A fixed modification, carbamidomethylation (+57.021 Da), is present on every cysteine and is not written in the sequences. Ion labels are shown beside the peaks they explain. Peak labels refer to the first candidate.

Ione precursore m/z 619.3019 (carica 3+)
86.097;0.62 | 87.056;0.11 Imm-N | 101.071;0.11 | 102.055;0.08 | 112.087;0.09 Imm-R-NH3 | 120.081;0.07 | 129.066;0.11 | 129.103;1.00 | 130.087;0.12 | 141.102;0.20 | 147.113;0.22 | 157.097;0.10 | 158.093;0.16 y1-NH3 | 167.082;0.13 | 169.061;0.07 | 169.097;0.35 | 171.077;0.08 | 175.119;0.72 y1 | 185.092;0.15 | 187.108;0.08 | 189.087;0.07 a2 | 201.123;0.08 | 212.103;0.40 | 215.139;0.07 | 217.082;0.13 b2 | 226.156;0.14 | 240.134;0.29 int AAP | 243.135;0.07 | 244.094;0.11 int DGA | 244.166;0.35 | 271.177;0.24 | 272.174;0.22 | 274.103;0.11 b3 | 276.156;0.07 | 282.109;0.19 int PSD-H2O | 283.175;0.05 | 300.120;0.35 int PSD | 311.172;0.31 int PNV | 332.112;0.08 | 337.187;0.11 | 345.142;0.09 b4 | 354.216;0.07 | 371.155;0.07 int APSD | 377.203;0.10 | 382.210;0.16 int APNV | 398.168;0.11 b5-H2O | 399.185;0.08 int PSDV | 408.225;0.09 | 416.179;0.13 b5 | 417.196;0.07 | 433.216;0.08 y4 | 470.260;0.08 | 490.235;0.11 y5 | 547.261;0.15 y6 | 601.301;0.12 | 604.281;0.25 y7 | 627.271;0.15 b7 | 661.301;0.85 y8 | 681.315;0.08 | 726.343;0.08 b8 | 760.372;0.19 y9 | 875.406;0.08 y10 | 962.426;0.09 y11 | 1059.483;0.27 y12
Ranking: {"TDGAAPNVAPSDVGGGGGSNR": "strong"}
Modified residues: none; Chemical formula: C73H118N26O31; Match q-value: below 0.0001; Protein: Contactin-1 (CNTN1, A0ABI7YJX7); Position in protein: 701-721; Taxon: Felis catus; Neutral mass: 1854.884 Da

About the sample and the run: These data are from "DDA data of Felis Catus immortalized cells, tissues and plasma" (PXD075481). The sample is from Felis catus. Proteins were digested with trypsin. Recorded with HCD fragmentation (instrument: Q Exactive HF).